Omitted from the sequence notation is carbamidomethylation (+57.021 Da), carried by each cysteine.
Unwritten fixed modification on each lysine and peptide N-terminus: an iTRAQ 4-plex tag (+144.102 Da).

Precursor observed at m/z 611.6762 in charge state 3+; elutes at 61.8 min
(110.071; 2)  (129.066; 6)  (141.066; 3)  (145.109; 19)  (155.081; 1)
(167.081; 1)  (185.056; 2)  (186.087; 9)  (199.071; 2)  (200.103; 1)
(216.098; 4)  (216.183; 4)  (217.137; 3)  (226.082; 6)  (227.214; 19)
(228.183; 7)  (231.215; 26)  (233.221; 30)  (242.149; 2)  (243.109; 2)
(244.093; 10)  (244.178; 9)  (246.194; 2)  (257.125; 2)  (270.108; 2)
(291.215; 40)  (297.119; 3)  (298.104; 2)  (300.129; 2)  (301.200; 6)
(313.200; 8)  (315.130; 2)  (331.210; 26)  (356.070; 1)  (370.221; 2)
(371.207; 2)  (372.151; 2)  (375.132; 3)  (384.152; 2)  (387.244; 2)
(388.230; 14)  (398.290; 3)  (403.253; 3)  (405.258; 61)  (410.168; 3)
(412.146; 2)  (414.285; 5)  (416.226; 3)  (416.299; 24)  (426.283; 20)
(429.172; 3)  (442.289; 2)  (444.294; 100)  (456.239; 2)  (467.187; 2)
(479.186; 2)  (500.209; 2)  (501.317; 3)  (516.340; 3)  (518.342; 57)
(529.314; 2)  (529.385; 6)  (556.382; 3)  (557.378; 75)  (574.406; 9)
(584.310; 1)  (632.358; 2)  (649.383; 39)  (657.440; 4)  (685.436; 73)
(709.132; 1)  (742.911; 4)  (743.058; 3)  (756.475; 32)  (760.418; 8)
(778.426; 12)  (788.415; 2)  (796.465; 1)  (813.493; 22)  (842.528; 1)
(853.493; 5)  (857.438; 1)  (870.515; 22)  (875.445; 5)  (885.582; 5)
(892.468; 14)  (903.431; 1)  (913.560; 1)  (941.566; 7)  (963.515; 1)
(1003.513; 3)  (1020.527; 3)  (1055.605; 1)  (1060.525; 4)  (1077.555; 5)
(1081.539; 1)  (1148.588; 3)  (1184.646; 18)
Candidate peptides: {"VSIIQAGGANEMLNK": "99%"}
Intensity explained: 81%
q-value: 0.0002
Observed mass: 1832.007 Da
Peak annotations: 129.07 = AG internal; 145.11 = cleaved tag; 186.09 = AN internal; 200.10 = QA internal; 216.10 = NE-CO internal; 216.18 = a1; 226.08 = NE-H2O internal; 242.15 = IQ internal; 243.11 = GAN internal; 244.09 = NE internal; 244.18 = b1; 257.13 = QAG internal; 291.22 = y1; 297.12 = ANE-H2O internal; 300.13 = GGAN internal; 313.20 = b2-H2O; 315.13 = ANE internal; 331.21 = b2; 372.15 = GANE internal; 375.13 = NEM internal; 387.24 = y2-H2O; 388.23 = y2-NH3; 405.26 = y2; 416.30 = a3; 426.28 = b3-H2O; 444.29 = b3; 501.32 = y3-NH3; 518.34 = y3; 529.39 = a4; 557.38 = b4; 632.36 = y4-NH3; 649.38 = y4; 657.44 = a5; 685.44 = b5; 742.91 = y13-H2O^2+; 756.48 = b6; 760.42 = y5-H2O; 778.43 = y5; 796.47 = b7-NH3; 813.49 = b7; 853.49 = b8-NH3; 870.52 = b8; 875.45 = y6-NH3; 892.47 = y6; 1020.53 = y8; 1055.61 = b10; 1060.53 = y9-NH3; 1077.56 = y9; 1148.59 = y10; 1184.65 = b11

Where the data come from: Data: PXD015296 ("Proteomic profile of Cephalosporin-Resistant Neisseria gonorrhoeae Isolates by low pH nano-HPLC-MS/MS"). The analysed material came from Neisseria gonorrhoeae. Cells grown 20 h on GC agar, lysed in urea/SDS with sonication, reduced, alkylated, acetone-precipitated, trypsin-digested, iTRAQ 4plex labelled and pooled; high-pH RP fractionation into 12 fractions; nano-LC C18 on Q Exactive. Recorded for this sample: material: cells; medium: GC agar; time: 20 h growth; extract: whole-cell lysate, tryptic peptides; itraq channels: reference strain ATCC 49226 (114) and three cephalosporin-resistant clinical isolates (115, 116, 117). The enzyme used for digestion was trypsin. Instrument = Q Exactive.